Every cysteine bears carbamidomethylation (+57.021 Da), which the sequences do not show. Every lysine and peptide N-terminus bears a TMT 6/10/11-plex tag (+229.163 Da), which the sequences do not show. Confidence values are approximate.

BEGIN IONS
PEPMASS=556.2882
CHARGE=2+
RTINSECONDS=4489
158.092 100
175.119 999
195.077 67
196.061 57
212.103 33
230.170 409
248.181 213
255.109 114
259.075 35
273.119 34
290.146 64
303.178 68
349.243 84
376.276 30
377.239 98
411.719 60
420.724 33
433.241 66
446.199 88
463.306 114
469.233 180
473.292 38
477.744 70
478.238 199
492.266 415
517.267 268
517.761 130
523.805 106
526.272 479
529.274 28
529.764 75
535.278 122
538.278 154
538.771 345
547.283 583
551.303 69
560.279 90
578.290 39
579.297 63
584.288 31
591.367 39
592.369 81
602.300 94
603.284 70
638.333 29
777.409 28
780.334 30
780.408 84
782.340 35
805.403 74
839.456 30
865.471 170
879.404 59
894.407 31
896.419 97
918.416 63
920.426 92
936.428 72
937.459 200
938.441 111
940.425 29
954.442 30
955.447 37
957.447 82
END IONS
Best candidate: FDSSRDR (prob. 95%)
Molecular formula: C43[13C]4H75N14[15N]O16
Share of listed intensity explained: 48%
Neutral mass: 1110.562 Da
Peak assignments:
158.092 y1-NH3
175.119 y1
230.170 intact tag
273.119 y2-NH3
290.146 y2
349.243 a1
377.239 b1
411.719 b5++
446.199 internal-DSSR
469.233 b6++
492.266 b2
547.283 precursor-H2O++
551.303 a3
579.297 b3
602.300 y5-H2O
603.284 y5-NH3
805.403 b5-NH3
920.426 b6-NH3
937.459 b6

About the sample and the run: Species: Homo sapiens. Proteolysis was carried out with trypsin. Mass spectrometer Q Exactive, fragmentation HCD.